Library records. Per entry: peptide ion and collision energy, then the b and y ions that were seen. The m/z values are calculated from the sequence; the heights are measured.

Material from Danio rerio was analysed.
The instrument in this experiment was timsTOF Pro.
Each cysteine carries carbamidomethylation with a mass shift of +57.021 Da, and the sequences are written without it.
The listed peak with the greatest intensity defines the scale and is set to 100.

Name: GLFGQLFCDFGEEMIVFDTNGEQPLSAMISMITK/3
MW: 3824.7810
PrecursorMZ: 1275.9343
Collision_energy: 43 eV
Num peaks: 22
248.160 42 y2
361.245 16 y3
375.203 32 b4
492.285 9 y4
503.261 29 b5
579.317 100 y5
596.327 32 y11 2+
616.345 32 b6
660.357 19 y12 2+
692.401 10 y6
753.389 40 y14 2+
763.414 18 b7
810.410 48 y15 2+
823.442 11 y7
860.934 9 y16 2+
894.479 15 y8
923.444 17 b8
981.511 34 y9
991.982 15 y18 2+
1098.058 47 y20 2+
1191.648 32 y11
1242.561 11 b11

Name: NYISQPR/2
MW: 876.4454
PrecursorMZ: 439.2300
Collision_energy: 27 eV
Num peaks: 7
272.172 37 y2
278.114 54 b2
391.198 7 b3
400.230 27 y3
487.262 100 y4
600.346 90 y5
763.410 22 y6

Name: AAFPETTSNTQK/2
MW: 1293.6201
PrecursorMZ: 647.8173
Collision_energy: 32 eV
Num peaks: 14
275.171 46 y2
290.150 11 b3
376.219 68 y3
490.262 44 y4
516.245 65 b5
577.294 11 y5
617.293 12 b6
678.342 94 y6
779.389 99 y7
908.432 100 y8
919.416 11 b9
1005.485 80 y9
1020.463 39 b10
1152.553 27 y10

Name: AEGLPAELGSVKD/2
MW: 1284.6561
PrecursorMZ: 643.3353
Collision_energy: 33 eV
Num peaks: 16
201.087 55 b2
258.108 54 b3
262.140 56 y2
361.208 54 y3
371.193 68 b4
448.240 52 y4
468.245 80 b5
505.262 41 y5
539.282 52 b6
618.346 76 y6
747.388 26 y7
781.409 46 b8
818.425 72 y8
915.478 100 y9
1028.562 10 y10
1085.584 22 y11

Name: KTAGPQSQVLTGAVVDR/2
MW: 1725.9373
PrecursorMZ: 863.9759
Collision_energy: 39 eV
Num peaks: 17
230.150 46 b2
290.146 100 y2
301.187 54 b3
358.208 13 b4
389.214 31 y3
488.283 45 y4
559.320 50 y5
583.320 23 b6
616.341 12 y6
670.352 46 b7
717.389 31 y7
798.410 12 b8
830.473 14 y8
929.541 26 y9
1057.600 27 y10
1144.632 12 y11
1239.669 67 b13

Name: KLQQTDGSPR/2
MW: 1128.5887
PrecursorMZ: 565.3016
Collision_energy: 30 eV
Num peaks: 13
242.186 29 b2
272.172 36 y2
359.204 40 y3
370.245 40 b3
416.225 100 y4
531.252 78 y5
632.300 79 y6
714.378 36 b6
760.358 100 y7
771.400 70 b7
858.432 29 b8
888.417 87 y8
1001.501 63 y9

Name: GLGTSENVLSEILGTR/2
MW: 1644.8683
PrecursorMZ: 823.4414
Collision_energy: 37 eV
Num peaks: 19
276.167 55 y2
329.182 25 b4
333.188 38 y3
446.272 83 y4
545.257 28 b6
559.356 11 y5
659.299 48 b7
688.399 78 y6
758.368 28 b8
775.431 90 y7
871.452 36 b9
888.515 100 y8
958.484 27 b10
987.583 38 y9
1101.626 37 y10
1200.611 23 b12
1230.669 10 y11
1317.701 12 y12
1475.770 25 y14

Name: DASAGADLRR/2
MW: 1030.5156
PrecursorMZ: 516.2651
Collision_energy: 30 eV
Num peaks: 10
274.103 38 b3
345.140 66 b4
402.162 53 b5
444.304 43 y3
559.331 18 y4
588.226 54 b7
687.390 13 y6
758.427 100 y7
845.459 91 y8
857.411 15 b9

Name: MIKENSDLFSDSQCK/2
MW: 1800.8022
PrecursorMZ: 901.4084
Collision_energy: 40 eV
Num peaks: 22
245.132 86 b2
307.143 100 y2
373.227 29 b3
435.202 40 y3
502.269 73 b4
522.234 82 y4
616.312 58 b5
637.261 82 y5
703.344 38 b6
724.293 81 y6
818.371 67 b7
871.361 62 y7
931.455 40 b8
984.445 60 y8
1078.524 55 b9
1099.472 63 y9
1165.556 55 b10
1186.505 55 y10
1280.583 12 b11
1300.547 14 y11
1367.615 29 b12
1557.685 12 y13